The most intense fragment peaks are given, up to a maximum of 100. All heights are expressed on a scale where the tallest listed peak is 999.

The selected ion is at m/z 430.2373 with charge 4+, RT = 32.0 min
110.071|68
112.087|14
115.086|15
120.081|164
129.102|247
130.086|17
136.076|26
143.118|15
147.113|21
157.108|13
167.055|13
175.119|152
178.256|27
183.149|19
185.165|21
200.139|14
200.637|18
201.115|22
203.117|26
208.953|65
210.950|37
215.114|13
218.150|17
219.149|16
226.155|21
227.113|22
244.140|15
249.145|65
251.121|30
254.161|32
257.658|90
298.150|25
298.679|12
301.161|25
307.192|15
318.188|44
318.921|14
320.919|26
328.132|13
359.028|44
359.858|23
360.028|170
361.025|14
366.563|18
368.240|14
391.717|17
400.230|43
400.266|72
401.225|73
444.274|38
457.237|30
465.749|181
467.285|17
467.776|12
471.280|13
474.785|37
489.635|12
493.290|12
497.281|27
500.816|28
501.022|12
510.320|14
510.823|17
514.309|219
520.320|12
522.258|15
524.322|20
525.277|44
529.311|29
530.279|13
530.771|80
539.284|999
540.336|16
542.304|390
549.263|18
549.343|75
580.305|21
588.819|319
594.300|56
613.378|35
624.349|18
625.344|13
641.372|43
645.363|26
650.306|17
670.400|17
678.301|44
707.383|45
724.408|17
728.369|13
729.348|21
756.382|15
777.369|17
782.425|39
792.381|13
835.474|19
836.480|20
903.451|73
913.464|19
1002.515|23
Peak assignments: immonium R-NH3 at 112.087; immonium F at 120.081; y1-H2O at 157.108; y1 at 175.119; y3²⁺ at 200.637; b4²⁺ at 215.114; internal PK at 226.155; b2-NH3 at 227.113; b2 at 244.140; b3 at 301.161; y8³⁺ at 359.858; y6-NH3²⁺ at 391.717; y6²⁺ at 400.230; y3 at 400.266; y7-NH3²⁺ at 457.237; y7²⁺ at 465.749; a5 at 514.309; b5-NH3 at 525.277; y4 at 529.311; y8-H2O²⁺ at 530.279; y8-NH3²⁺ at 530.771; y8²⁺ at 539.284; b5 at 542.304; internal FMNR at 549.263; y9-NH3²⁺ at 580.305; y9²⁺ at 588.819; a6 at 613.378; b6-NH3 at 624.349; b6 at 641.372; y10²⁺ at 645.363; y6-NH3 at 782.425; y7-NH3 at 913.464
Putative peptide: SRGQIVFMNREPKR (firm, 99%)
Precursor mass error: -0.3 ppm
Explained intensity: 59%
Observed mass: 1716.920 Da

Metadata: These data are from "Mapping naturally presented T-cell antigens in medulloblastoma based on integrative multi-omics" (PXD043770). Species of origin: Homo sapiens. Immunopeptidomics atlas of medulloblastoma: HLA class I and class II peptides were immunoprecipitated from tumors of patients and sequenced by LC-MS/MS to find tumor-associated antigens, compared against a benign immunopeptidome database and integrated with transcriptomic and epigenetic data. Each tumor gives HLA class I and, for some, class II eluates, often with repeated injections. Tissue lysed in CHAPS buffer; HLA-I (W6/32) and HLA-II (Tü39/L243) immunoaffinity purification, TFA elution, ultrafiltration; some ZipTip C18 desalted, others direct injection; label-free DDA on Orbitrap Fusion Lumos. The sample: material: brain tumor tissue; clinical group: medulloblastoma; extract: HLA class II immunoprecipitation (Tü39 and L243). No protease step here; the peptides were measured undigested. Acquired on Orbitrap Fusion Lumos with HCD.